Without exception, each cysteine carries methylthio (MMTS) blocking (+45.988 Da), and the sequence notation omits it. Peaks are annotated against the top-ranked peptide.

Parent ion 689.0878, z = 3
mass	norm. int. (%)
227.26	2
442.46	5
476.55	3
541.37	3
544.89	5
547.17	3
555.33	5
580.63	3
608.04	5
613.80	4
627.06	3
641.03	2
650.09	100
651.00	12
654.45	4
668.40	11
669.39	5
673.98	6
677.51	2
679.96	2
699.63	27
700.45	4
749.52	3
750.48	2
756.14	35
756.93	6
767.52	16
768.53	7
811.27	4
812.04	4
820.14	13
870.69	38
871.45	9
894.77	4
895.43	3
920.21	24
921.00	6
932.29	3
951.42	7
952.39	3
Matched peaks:
y10^2	544.89
y12^2	650.09
y13^2	699.63
y14^2	756.14
y15^2	820.14
y16^2	870.69
y17^2	920.21
b2	227.26
b5	555.33
b6	668.40
b7	767.52
b7-H2O	749.52
b6 iso1	669.39
b7 iso1	768.53
Possible sequences:
* ILVTQIVPIHPAVLEIPGR: 0.99
Theoretical neutral mass: 2064.2459 Da
Precursor error: -2.1 ppm
Explained intensity: 72%
Bond coverage: 7 of 18
Organism: Bemisia tabaci

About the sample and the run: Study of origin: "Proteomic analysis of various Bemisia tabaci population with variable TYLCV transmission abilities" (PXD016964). The sample comes from Bemisia tabaci. Whole-body proteomes of nine laboratory-reared whitefly populations from two cryptic species (MEAM1 and MED) differing in their ability to transmit Tomato yellow leaf curl virus were compared. The aim was to find insect and bacterial symbiont proteins associated with efficient virus transmission, with three biological and three technical replicates per population. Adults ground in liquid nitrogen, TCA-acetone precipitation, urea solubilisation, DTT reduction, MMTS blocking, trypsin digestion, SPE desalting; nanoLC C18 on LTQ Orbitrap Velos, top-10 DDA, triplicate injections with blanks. The sample: material: whole adult insects; medium: cotton seedlings. For digestion, trypsin was used. The instrument was LTQ Orbitrap Velos. Fragment masses are of low resolution, good to about 0.5 m/z.